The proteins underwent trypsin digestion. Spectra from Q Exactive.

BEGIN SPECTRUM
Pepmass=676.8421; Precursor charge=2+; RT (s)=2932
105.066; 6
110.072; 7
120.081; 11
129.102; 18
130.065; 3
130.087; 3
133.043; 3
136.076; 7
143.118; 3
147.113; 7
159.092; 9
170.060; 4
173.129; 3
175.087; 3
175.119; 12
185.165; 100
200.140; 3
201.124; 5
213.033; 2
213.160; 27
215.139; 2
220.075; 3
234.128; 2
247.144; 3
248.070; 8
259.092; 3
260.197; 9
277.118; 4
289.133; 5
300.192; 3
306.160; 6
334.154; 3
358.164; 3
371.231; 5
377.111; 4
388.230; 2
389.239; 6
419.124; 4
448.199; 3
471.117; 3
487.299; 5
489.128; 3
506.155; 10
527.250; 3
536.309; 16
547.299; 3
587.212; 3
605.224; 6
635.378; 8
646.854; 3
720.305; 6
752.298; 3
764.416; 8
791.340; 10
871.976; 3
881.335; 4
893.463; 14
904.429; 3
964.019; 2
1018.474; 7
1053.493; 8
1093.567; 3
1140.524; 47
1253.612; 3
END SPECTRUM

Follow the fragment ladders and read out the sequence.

The 2+ precursor ion, m/z 676.8421, has neutral mass 1351.670 Da.

Reading the y ions from the C-terminus, with water plus a proton (19.018) as the start:
y1 147.113: +128.095 = K
y2 260.197: +113.084 = L/I
y3 389.239: +129.042 = E
y4 536.309: +147.070 = F
y5 635.378: +99.069 = V
y6 764.416: +129.038 = E
y7 893.463: +129.047 = E
y8 1053.493: +160.030 = C(+57.02)
y9 1140.524: +87.031 = S
y10 1253.612: +113.088 = L/I
Subtract the last y ion from the whole peptide (MH+): 99.06 = V

In the b series, reading runs from the N-terminus and begins at a proton (1.007):
b2 213.160: +212.153 = a gap, perhaps L/I + V
b3 300.192: +87.032 = S

The assignment is VISC[Carbamidomethyl]EEVFELK, and calculation gives its mass as 1351.669 Da. The masses do not tell L from I, so that choice is not read from the ladders.

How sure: near certain, 99%
Assigned peaks:
* 185.17 = a2
* 1140.52 = y9
* 213.16 = b2
* 129.10 = y1-H2O
* 536.31 = y4
* 893.46 = y7
* 120.08 = imm F
* 506.16 = internal SC[Carbamidomethyl]EE
* 260.20 = y2
* 764.42 = y6
* 248.07 = internal SC[Carbamidomethyl]
* 635.38 = y5
* 1053.49 = y8
* 147.11 = y1
* 389.24 = y3
* 201.12 = internal IS
* 371.23 = y3-H2O
* 377.11 = internal SC[Carbamidomethyl]E
* 419.12 = internal C[Carbamidomethyl]EE
* 277.12 = internal FE
* 300.19 = b3
* 130.09 = y1-NH3
* 133.04 = imm C(cam)
* 527.25 = y8 2+
* 1253.61 = y10
* 220.08 = internal SC[Carbamidomethyl]-CO
* 259.09 = internal EE
* 247.14 = internal VF
* 173.13 = internal IS-CO
Another precursor seems to contribute: WFNLAGC[Carbamidomethyl]DNVR/2 at m/z 676.31, with y1 175.12, b2 334.15, y3 388.23, b3 448.20, y6 720.31, y8 904.43, y9 1018.47